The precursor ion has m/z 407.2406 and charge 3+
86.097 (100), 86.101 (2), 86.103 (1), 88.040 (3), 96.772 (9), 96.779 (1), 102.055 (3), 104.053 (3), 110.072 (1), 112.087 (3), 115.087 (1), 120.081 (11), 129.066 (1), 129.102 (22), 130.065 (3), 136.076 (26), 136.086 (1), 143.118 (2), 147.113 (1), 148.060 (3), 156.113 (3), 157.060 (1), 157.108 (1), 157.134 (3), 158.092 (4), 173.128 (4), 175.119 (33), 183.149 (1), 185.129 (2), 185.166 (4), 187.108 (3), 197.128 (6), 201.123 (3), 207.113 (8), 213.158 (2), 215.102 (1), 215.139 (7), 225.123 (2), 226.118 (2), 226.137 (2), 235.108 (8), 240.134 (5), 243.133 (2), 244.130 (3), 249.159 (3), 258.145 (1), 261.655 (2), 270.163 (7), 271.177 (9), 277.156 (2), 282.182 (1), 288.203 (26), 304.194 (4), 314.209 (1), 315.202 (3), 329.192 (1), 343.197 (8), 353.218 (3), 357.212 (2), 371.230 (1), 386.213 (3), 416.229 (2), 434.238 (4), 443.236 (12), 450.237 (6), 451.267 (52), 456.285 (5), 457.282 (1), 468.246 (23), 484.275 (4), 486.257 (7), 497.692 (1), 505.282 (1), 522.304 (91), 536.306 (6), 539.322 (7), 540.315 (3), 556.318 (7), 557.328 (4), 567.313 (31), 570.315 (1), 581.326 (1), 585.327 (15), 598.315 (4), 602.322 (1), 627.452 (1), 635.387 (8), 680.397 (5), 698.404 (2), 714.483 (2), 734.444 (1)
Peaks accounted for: {"imm. L/I": 86.097, "imm. D": 88.040, "a1": 102.055, "imm. R-NH3": 112.087, "imm. Y": 136.076, "y1-H2O": 157.108, "internal LA-CO": 157.134, "y1-NH3": 158.092, "y1": 175.119, "internal LA": 185.129, "internal VL-CO": 185.166, "internal DV-CO": 187.108, "internal AY-CO": 207.113, "internal VL": 213.158, "internal DV": 215.102, "a2": 215.139, "b2-H2O": 225.123, "y3++": 226.137, "internal AY": 235.108, "b2": 243.133, "internal KD": 244.130, "internal YL-CO": 249.159, "y4++": 261.655, "y2-NH3": 271.177, "internal YL": 277.156, "y2": 288.203, "internal KDV": 343.197, "b3-H2O": 353.218, "internal IKD": 357.212, "b3": 371.230, "y3-NH3": 434.238, "y3": 451.267, "internal IKDV": 456.285, "b4-H2O": 468.246, "b4": 486.257, "y4-NH3": 505.282, "y4": 522.304, "a5": 557.328, "b5-H2O": 567.313, "b5": 585.327, "y5": 635.387, "b6-H2O": 680.397, "b6": 698.404}
Sequences that fit:
1) EIKDVLAYLR (prob. 99%)
Modified residues: none; Molecular formula: C56H94N14O16; Bond coverage: 8 of 9; Stretches of unproven order: E1-I2

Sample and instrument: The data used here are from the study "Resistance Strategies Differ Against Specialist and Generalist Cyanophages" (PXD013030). Protein cleavage by trypsin. Tandem mass spectra were obtained on Q Exactive by means of HCD fragmentation.